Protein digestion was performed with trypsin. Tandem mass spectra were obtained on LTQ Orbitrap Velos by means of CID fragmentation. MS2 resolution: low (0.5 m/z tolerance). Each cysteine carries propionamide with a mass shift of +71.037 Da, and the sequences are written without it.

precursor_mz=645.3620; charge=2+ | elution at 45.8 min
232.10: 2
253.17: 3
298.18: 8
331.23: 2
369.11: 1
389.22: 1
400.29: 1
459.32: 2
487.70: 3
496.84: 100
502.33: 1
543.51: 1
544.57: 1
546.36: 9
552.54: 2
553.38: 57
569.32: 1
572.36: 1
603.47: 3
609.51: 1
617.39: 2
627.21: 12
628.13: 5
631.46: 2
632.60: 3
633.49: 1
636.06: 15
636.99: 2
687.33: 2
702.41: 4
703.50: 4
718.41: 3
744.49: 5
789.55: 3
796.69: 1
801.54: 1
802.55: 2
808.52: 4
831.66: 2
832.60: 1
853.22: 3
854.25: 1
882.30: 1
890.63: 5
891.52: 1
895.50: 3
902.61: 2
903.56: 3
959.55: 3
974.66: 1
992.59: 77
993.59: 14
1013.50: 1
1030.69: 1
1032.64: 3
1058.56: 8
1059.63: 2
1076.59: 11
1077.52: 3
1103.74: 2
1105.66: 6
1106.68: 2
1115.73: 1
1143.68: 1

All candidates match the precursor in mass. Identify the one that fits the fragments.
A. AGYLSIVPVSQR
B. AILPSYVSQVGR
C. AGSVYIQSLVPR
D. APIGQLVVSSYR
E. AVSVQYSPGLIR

Answer: B, AILPSYVSQVGR. b and y ions matched in the spectrum: 3 for A, 17 for B, 2 for C, 2 for D and 4 for E.

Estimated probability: 99%
Ion assignments: 298.18: b3+ | 331.23: y3+ | 459.32: y4+ | 496.84: y9++ | 546.36: y5+ | 553.38: y10++ | 636.06: p-H2O++ | 744.49: b7+ | 808.52: y7+ | 831.66: b8+ | 832.60: b8+ isotope | 895.50: y8+ | 959.55: b9+ | 992.59: y9+ | 993.59: y9+ isotope | 1058.56: b10+ | 1059.63: b10+ isotope | 1105.66: y10+ | 1106.68: y10+ isotope